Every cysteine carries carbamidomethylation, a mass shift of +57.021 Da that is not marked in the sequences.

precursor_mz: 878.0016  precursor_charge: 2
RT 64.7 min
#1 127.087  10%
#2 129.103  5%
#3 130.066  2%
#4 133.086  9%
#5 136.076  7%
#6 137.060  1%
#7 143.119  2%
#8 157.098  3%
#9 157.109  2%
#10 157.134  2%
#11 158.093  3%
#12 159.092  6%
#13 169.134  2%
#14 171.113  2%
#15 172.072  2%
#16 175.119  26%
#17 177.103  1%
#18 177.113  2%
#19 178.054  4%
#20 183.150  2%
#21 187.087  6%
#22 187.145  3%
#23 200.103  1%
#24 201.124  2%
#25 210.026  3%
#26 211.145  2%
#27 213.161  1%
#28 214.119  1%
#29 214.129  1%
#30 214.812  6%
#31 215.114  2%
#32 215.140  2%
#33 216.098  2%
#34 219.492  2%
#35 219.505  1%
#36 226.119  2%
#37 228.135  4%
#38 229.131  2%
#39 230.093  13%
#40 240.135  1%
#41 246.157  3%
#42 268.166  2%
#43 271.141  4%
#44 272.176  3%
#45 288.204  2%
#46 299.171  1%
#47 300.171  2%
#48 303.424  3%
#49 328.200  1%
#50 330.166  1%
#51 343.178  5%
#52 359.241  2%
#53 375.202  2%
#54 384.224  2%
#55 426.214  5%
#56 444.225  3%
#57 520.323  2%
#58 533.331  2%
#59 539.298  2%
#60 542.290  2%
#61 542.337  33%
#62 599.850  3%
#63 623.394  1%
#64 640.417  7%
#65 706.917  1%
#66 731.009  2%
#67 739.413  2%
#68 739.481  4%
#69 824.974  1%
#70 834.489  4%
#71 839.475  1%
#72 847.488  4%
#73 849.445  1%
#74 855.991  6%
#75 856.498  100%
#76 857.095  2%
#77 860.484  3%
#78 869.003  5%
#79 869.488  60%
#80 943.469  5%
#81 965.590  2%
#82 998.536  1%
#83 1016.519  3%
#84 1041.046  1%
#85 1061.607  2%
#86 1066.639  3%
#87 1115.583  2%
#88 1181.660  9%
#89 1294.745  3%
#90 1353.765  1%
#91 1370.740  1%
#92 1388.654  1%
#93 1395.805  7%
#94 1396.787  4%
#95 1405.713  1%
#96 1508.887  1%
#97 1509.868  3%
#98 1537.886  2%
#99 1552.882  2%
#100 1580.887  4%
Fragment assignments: y1-H2O = 157.109, y1-NH3 = 158.093, Imm-W = 159.092, y1 = 175.119, internal PL-CO = 183.150, internal IT-CO = 187.145, internal PL = 211.145, internal IT = 215.140, y2-NH3 = 229.131, b1 = 230.093, y2 = 246.157, internal TID = 330.166, b2 = 343.178, y3 = 359.241, b3-H2O = 426.214, b3 = 444.225, y10-H2O++ = 533.331, b4-H2O = 539.298, y10++ = 542.337, y11++ = 599.850, y6-NH3 = 623.394, y6 = 640.417, y13++ = 706.917, y7 = 739.481, prec-H2O++ = 869.003, prec-NH3++ = 869.488, y9-NH3 = 965.590, b8 = 1016.519, y10-NH3 = 1066.639, b9 = 1115.583, y11-NH3 = 1181.660, y12-NH3 = 1294.745, y13-NH3 = 1395.805, y14-NH3 = 1508.887, a14 = 1552.882, b14 = 1580.887
Suggested sequence: [+43.0058]-WITIDTSRVPLALAR
Posterior probability: 90%
Modified residues: carbamylation on the N-terminus
Mass error: +2.7 ppm
Intensity explained: 47%
Backbone bonds with an ion: 10 of 14
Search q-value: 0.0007
Protein match: site-specific DNA-methyltransferase (adenine-specific) (NITINOP_3313, A0A0S4KY38)
Residues: 507-521
Measured neutral mass: 1753.989 Da

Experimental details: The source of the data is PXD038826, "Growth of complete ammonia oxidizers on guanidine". In terms of species, the sample is from Candidatus Nitrospira inopinata. Digestion was done with trypsin. The instrument in this experiment was Q Exactive HF; ions were fragmented by HCD.